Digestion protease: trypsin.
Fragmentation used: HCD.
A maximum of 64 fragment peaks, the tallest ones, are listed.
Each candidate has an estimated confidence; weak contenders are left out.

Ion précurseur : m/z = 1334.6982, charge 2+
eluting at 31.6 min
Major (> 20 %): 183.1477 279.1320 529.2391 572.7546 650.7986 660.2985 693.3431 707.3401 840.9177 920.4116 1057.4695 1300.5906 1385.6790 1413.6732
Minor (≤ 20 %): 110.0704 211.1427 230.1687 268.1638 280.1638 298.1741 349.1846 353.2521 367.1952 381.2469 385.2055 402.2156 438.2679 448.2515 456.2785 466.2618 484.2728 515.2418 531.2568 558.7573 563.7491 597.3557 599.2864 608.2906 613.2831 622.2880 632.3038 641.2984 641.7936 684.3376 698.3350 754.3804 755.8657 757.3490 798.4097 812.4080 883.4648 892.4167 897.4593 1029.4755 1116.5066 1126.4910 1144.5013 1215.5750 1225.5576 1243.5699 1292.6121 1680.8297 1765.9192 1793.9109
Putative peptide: [+229.1629]-GDEEPYHSVGLPIGLPLSSVIPY, 99%
Molecular formula: C121[13C]4H191N26[15N]O37
Precursor mass error: -6.8 ppm
Peptide ends: one end was not made by the enzyme
Stretches of unproven order: G1-D2, P16-I21, P22-Y23
Fragment ions: 110.07: H immonium | 183.15: int(LP-CO) | 211.14: int(LP) | 230.17: intact tag | 268.16: int(GLP) | 279.13: y2 | 280.16: int(PLS-H2O) | 298.17: int(PLS) | 381.25: int(GLPI) | 385.21: int(PLSS) | 402.22: b2 | 484.27: int(PLSSV) | 531.26: b3 | 597.36: int(PLSSVI) | 632.30: a4 | 641.30: int(PYHSVG) | 660.30: b4 | 698.34: b11-H2O^2+ | 707.34: b11^2+ | 755.87: b12^2+ | 757.35: b5 | 812.41: b13^2+ | 840.92: b14^2+ | 892.42: a6 | 897.46: b15^2+ | 920.41: b6 | 1029.48: a7 | 1057.47: b7 | 1116.51: a8 | 1126.49: b8-H2O | 1144.50: b8 | 1215.58: a9 | 1225.56: b9-H2O | 1243.57: b9 | 1300.59: b10 | 1385.68: a11 | 1413.67: b11 | 1680.83: b14 | 1765.92: a15 | 1793.91: b15